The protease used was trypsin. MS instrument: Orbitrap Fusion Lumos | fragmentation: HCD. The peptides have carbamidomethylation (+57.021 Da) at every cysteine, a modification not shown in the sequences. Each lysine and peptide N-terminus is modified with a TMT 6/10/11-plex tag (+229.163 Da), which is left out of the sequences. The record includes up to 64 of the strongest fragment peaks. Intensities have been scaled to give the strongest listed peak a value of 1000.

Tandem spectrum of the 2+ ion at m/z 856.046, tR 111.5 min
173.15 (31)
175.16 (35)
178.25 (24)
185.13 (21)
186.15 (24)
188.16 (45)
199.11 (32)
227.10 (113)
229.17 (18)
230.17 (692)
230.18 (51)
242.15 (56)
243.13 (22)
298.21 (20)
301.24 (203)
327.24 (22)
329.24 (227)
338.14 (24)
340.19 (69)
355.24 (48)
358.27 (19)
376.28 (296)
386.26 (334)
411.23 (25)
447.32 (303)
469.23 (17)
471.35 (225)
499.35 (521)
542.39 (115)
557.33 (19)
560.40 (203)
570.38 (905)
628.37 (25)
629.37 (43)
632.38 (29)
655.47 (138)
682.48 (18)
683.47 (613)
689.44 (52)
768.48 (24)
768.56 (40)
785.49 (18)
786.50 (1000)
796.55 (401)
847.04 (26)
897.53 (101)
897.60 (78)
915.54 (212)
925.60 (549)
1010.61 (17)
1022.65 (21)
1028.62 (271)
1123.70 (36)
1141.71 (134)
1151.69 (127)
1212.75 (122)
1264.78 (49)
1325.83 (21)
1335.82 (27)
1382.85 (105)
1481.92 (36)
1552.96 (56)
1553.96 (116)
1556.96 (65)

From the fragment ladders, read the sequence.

Precursor m/z 856.046 at 2+ works out to 1710.077 Da neutral mass.

y fragments, read from the C-terminus, starting with one water and one proton (19.018):
y1 376.28: +357.26 = K(+229.16)
y2 447.32: +71.04 = A
y3 560.40: +113.08 = L/I
y4 689.44: +129.04 = E
y5 786.50: +97.06 = P
y6 915.54: +129.04 = E
y7 1028.62: +113.08 = L/I
y8 1141.71: +113.09 = L/I
y9 1212.75: +71.04 = A
y10 1325.83: +113.08 = L/I
y11 1382.85: +57.02 = G
The gap from the last y ion to the whole peptide (MH+) is 328.23, which corresponds to V with the terminal +229.16

b series, N-terminal end first, starting from the mass of a proton (1.007):
b1 329.24: +328.23 = V with the terminal +229.16
b2 386.26: +57.02 = G
b3 499.35: +113.09 = L/I
b4 570.38: +71.03 = A
b5 683.47: +113.09 = L/I
b6 796.55: +113.08 = L/I
b7 925.60: +129.05 = E
b8 1022.65: +97.05 = P
b9 1151.69: +129.04 = E
b10 1264.78: +113.09 = L/I
b11 1335.82: +71.04 = A
Delta (MH+ - H2O - last b): 357.25 = K(+229.16)

The spectrum matches VGLAILEPEIAK, whose calculated mass is 1710.070 Da. The mass differences alone cannot distinguish L from I.

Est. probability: 0.99
Ion assignments: {"786.50": "y5", "570.38": "b4", "230.17": "cleaved tag", "683.47": "b5", "925.60": "b7", "499.35": "b3", "796.55": "b6", "386.26": "b2", "447.32": "y2", "376.28": "y1", "1028.62": "y7", "329.24": "b1", "471.35": "a3", "915.54": "y6", "301.24": "a1", "560.40": "y3", "655.47": "a5", "1141.71": "y8", "1151.69": "b9", "1212.75": "y9", "542.39": "y3-H2O", "227.10": "internal EP", "1382.85": "y11", "897.53": "y6-H2O", "897.60": "a7", "340.19": "internal LEP", "242.15": "internal GLA", "689.44": "y4", "1264.78": "b10", "355.24": "internal GLAI", "768.56": "a6", "1123.70": "y8-H2O", "199.11": "internal EP-CO", "1335.82": "b11", "847.04": "precursor-H2O++", "411.23": "internal PEIA", "768.48": "y5-H2O", "243.13": "internal LE", "1325.83": "y10", "185.13": "internal LA", "1022.65": "b8", "298.21": "internal LAI", "358.27": "a2", "1010.61": "y7-H2O", "469.23": "internal LEPE"}